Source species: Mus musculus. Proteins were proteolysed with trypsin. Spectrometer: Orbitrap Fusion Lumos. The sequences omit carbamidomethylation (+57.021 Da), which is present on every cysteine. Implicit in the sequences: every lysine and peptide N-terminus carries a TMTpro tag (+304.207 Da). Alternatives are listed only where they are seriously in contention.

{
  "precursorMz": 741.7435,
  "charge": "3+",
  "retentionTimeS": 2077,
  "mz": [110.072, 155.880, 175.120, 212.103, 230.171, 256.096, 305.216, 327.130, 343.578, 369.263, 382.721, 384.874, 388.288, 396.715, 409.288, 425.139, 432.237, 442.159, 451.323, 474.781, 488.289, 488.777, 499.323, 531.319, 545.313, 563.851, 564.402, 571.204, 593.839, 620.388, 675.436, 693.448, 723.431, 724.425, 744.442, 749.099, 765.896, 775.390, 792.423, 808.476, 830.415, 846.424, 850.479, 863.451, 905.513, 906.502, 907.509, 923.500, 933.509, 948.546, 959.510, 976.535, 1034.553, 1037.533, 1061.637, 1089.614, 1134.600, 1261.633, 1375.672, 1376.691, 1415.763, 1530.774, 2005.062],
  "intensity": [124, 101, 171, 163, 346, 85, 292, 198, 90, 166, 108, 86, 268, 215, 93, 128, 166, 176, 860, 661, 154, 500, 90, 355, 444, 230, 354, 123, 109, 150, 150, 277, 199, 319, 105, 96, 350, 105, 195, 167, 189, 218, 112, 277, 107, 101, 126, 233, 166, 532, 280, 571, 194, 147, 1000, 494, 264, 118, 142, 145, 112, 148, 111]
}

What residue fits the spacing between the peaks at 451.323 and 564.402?
The separation is 113.079, consistent with leucine or isoleucine (L/I) at residue mass 113.084.

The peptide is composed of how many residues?
Its length is 14 residues.

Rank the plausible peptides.
SRDEALLPNDDELK, probability 99%

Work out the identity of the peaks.
212.10 internal-PN, 305.22 intact tag, 327.13 internal-PND, 396.72 b4++, 432.24 b5++, 442.16 internal-PNDD, 451.32 y1, 488.78 b6++, 531.32 b2-NH3, 545.31 b7++, 564.40 y2, 571.20 internal-PNDDE, 593.84 b8++, 675.44 y3-H2O, 693.45 y3, 765.90 b11++, 775.39 b4-NH3, 792.42 b4, 808.48 y4, 830.42 b12++, 846.42 b5-NH3, 863.45 b5, 923.50 y5, 948.55 a6, 959.51 b6-NH3, 976.54 b6, 1037.53 y6, 1061.64 a7, 1089.61 b7, 1134.60 y7, 1415.76 b10, 1530.77 b11